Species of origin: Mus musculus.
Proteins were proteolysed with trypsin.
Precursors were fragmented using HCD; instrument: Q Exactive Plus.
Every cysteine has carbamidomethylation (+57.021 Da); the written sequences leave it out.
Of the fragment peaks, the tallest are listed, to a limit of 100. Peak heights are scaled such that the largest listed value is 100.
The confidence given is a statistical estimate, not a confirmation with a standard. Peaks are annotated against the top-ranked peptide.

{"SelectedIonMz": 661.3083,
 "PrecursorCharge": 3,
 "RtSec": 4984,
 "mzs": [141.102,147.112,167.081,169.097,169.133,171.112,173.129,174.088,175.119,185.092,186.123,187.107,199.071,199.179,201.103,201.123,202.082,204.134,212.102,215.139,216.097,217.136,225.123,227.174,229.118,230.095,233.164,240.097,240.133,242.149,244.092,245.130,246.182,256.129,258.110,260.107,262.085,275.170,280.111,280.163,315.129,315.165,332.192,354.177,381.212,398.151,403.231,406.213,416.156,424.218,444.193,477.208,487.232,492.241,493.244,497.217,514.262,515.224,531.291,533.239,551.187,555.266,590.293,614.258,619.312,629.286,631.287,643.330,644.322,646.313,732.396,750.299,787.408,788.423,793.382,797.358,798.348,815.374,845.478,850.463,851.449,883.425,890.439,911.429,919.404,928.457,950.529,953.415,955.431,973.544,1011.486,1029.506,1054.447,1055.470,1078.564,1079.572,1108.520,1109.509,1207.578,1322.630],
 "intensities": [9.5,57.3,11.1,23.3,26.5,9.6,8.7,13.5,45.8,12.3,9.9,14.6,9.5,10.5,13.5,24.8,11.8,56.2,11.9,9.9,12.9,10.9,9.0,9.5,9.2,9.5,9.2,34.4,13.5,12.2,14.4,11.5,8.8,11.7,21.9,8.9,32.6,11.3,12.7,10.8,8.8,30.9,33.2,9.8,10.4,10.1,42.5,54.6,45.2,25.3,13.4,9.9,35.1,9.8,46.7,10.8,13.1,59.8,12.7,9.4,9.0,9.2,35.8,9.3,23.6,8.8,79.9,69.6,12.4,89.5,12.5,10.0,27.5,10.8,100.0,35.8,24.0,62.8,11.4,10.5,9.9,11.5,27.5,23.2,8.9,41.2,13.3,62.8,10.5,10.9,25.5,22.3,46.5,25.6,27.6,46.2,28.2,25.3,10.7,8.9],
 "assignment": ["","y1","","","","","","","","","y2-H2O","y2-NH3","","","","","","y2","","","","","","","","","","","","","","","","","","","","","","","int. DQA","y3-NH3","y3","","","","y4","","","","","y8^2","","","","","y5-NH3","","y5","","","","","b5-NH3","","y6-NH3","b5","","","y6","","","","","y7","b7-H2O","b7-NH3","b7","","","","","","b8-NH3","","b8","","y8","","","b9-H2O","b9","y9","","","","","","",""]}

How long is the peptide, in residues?
A total of 17 residues.

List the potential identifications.
KNMQEPSLTCFDQAQGK - 0.99